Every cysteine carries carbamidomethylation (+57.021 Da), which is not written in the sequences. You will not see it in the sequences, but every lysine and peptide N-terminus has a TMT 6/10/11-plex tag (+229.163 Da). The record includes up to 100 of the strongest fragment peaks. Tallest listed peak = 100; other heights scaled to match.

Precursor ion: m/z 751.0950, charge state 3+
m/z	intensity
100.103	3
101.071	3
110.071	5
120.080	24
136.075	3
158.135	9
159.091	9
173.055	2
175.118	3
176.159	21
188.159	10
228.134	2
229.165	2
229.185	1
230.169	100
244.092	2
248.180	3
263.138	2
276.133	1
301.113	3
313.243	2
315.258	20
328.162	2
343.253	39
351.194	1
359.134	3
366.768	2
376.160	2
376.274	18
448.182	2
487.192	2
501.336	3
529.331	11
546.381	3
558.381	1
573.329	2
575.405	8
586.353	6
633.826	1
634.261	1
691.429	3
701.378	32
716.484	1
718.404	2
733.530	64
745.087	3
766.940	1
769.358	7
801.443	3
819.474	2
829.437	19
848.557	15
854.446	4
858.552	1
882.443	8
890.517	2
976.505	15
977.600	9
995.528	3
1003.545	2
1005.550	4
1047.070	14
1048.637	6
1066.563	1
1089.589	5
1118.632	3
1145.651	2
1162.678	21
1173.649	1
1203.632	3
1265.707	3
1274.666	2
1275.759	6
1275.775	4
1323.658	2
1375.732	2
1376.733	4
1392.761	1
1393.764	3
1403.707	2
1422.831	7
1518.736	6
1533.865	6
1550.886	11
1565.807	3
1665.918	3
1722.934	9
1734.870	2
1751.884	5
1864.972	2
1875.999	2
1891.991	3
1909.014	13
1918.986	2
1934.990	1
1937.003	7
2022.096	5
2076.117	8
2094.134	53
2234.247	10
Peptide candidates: {"LWGDQFINAEDKK": 0.99}
Bonds covered: 12 of 12
Observed mass: 2250.263 Da
Order taken from the database: none
Fragment ions: {"376.274": "y1", "733.530": "y2", "848.557": "y3", "977.600": "y4", "1048.637": "y5", "1162.678": "y6", "1422.831": "y8", "1550.886": "y9", "1665.918": "y10", "1722.934": "y11", "1909.014": "y12", "343.253": "b1", "529.331": "b2", "586.353": "b3", "701.378": "b4", "829.437": "b5", "976.505": "b6", "1089.589": "b7", "1203.632": "b8", "1274.666": "b9", "1403.707": "b10", "1518.736": "b11", "1875.999": "b12", "1145.651": "y6-NH3", "573.329": "y6-NH3++", "1533.865": "y9-NH3", "766.940": "y9-H2O++", "1891.991": "y12-NH3", "315.258": "a1", "501.336": "a2", "801.443": "a5", "745.087": "precursor-H2O+++", "173.055": "int. GD", "228.134": "int. IN", "244.092": "int. DQ", "276.133": "int. QF", "301.113": "int. GDQ", "359.134": "int. WGD", "448.182": "int. GDQF", "487.192": "int. WGDQ", "101.071": "imm. Q", "120.080": "imm. F", "159.091": "imm. W", "230.169": "tag ion"}

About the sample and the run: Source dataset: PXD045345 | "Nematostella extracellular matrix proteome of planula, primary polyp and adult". The origin of the sample is Nematostella vectensis. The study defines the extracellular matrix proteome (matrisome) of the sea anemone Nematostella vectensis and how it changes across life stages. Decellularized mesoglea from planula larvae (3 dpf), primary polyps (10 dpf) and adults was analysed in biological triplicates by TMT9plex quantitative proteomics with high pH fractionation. Experimental condition: material: decellularized mesoglea (extracellular matrix). Proteolysis: trypsin. Instrument | Q Exactive.